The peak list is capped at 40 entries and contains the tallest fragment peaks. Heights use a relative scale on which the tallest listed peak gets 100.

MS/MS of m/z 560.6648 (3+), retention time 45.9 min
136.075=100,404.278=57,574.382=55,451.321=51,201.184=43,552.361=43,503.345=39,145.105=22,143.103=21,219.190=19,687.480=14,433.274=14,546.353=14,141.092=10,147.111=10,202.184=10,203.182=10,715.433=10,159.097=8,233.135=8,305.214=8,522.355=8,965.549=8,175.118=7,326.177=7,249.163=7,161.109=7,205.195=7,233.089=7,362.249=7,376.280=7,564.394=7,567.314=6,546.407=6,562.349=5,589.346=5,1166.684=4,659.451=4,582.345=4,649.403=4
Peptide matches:
- [iTRAQ8plex]-VVAIYDYTK[iTRAQ8plex] (confident, 99%)
Formula: C65[13C]14H126N16[15N]2O21; Calculated monoisotopic mass: 1678.9755 Da; Error: -1.8 ppm; Explained intensity: 54%; Bond coverage: 6 of 8; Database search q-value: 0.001; Residues the ladder does not order: I4-D6
Annotation:
- Imm-Y, 136.075
- a1, 376.280
- b1, 404.278
- y1, 451.321
- b2, 503.345
- y2, 552.361
- b3, 574.382
- y3, 715.433
- b6, 965.549

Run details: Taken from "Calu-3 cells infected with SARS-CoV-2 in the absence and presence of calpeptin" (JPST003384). The sample was prepared from Homo sapiens. Sample details: strain: Calu-3; material: cells. Proteolytic enzyme: trypsin. The instrument in this experiment was TripleTOF 5600.